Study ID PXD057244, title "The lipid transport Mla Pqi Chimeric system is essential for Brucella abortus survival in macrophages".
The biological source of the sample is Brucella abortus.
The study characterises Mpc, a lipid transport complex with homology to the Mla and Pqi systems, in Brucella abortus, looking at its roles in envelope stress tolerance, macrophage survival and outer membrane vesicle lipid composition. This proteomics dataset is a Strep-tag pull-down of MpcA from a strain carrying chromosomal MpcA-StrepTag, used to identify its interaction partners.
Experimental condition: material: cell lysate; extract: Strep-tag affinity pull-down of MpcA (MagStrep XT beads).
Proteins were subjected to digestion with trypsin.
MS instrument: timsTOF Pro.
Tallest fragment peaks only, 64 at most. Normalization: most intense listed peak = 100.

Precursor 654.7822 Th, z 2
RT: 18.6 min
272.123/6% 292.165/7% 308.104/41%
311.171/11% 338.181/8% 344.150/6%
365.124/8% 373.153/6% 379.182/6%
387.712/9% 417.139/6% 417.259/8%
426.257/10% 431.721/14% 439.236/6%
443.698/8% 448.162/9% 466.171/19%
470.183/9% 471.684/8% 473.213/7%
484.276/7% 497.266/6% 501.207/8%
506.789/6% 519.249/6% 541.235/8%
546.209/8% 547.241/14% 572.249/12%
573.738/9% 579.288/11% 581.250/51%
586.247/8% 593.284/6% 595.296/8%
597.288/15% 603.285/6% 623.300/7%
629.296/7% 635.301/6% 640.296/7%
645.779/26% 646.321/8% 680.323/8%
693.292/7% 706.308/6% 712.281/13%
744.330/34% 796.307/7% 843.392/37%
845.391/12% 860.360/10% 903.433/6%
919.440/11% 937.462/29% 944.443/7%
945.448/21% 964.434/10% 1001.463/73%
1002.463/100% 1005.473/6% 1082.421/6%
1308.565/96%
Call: FC[Carbamidomethyl]GTVM[Oxidation]TGEYK
ID confidence: secure
Could also be: none
PTMs: carbamidomethylation on C2 and oxidation on M6
Elemental formula: C56H85N13O19S2
Monoisotopic mass: 1307.5526 Da
Mass error: -2.1 ppm
Cleavages seen: 6 of 10
Protein match: DUF2147 domain-containing protein (BruAb1_0646, Q57EB3)
Protein positions: 47-57
Organism: Brucella abortus
Precursor neutral mass: 1307.550 Da
Residues whose order the peaks leave open: T7-K11
Explained peaks:
y2-H2O: 292.17
b2: 308.10
b3: 365.12
b4-H2O: 448.16
b4: 466.17
b5-H2O: 547.24
y10-H2O 2+: 572.25
y5-H2O: 579.29
y10 2+: 581.25
y5: 597.29
p-H2O 2+: 645.78
y6-CH4SO: 680.32
b6: 712.28
y6: 744.33
y7: 843.39
y9-CH4SO: 937.46
y8: 944.44
y9: 1001.46
p: 1308.57